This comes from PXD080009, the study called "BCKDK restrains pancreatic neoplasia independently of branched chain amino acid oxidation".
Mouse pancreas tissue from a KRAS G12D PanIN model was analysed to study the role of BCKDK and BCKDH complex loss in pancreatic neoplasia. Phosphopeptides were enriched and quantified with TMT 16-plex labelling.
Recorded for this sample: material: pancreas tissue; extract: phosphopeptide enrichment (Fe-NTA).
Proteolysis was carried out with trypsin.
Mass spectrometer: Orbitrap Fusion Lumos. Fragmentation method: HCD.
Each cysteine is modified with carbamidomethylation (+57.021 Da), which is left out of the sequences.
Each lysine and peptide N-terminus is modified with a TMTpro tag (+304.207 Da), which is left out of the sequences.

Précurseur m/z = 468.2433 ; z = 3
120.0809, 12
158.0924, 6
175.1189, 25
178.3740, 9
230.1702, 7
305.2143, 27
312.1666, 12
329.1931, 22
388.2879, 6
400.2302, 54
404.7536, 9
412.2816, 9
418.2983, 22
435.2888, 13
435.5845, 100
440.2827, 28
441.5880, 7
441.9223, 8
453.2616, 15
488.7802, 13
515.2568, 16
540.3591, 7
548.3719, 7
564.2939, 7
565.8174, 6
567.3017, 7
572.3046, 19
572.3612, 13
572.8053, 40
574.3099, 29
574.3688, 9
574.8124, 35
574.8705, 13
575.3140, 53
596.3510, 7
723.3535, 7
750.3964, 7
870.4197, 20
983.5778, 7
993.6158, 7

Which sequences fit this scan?
1. LFS(ph)RDAPGR (near certain, 99%)

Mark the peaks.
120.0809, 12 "immonium F"
158.0924, 6 "y1-17"
175.1189, 25 "y1"
178.3740, 9 "?"
230.1702, 7 "?"
305.2143, 27 "intact tag"
312.1666, 12 "y3-17"
329.1931, 22 "y3"
388.2879, 6 "?"
400.2302, 54 "y4"
404.7536, 9 "?"
412.2816, 9 "?"
418.2983, 22 "b1"
435.2888, 13 "?"
435.5845, 100 "precursor-98^3+"
440.2827, 28 "?"
441.5880, 7 "?"
441.9223, 8 "?"
453.2616, 15 "b5-98^2+"
488.7802, 13 "b6-98^2+"
515.2568, 16 "y5"
540.3591, 7 "?"
548.3719, 7 "?"
564.2939, 7 "?"
565.8174, 6 "b8-98^2+"
567.3017, 7 "?"
572.3046, 19 "?"
572.3612, 13 "?"
572.8053, 40 "?"
574.3099, 29 "?"
574.3688, 9 "?"
574.8124, 35 "?"
574.8705, 13 "?"
575.3140, 53 "?"
596.3510, 7 "?"
723.3535, 7 "?"
750.3964, 7 "?"
870.4197, 20 "?"
983.5778, 7 "?"
993.6158, 7 "?"